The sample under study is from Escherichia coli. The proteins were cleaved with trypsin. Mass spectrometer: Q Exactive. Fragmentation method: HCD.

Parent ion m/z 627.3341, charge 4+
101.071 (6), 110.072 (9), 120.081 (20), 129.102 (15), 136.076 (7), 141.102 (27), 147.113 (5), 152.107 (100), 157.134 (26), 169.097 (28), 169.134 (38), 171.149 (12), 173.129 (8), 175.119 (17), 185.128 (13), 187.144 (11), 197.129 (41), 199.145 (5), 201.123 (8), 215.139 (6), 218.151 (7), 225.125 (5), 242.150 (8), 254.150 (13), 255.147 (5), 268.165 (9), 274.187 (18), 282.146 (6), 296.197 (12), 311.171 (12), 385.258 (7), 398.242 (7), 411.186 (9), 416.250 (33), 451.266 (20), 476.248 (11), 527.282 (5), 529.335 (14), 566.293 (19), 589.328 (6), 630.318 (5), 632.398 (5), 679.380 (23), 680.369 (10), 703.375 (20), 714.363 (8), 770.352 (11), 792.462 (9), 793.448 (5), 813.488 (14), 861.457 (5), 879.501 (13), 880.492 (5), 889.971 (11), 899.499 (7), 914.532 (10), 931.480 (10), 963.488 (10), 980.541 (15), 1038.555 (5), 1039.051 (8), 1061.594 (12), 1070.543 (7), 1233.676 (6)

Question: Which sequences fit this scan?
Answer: APVVTIM(+15.99)GHVDHGK(+68.03)TSLLDYIR, very strong, 99%

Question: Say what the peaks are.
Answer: 175.119 = y1; 451.266 = y3; 566.293 = y4; 679.380 = y5; 792.462 = y6; 879.501 = y7; 980.541 = y8; 1233.676 = y10; 861.457 = y14^2; 889.971 = y15^2; 963.488 = y16^2; 1070.543 = y18^2; 169.097 = b2; 268.165 = b3; 931.480 = y16-CH4SO^2; 1038.555 = y18-CH4SO^2; 141.102 = a2; 296.197 = int. PVV; 110.072 = immonium H; 136.076 = immonium Y; 1039.051 = y18-CH4SO^2 iso1

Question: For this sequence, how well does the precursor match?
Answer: We calculate m/z 627.3335, so the error is +0.9 ppm.

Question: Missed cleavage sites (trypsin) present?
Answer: The peptide contains none.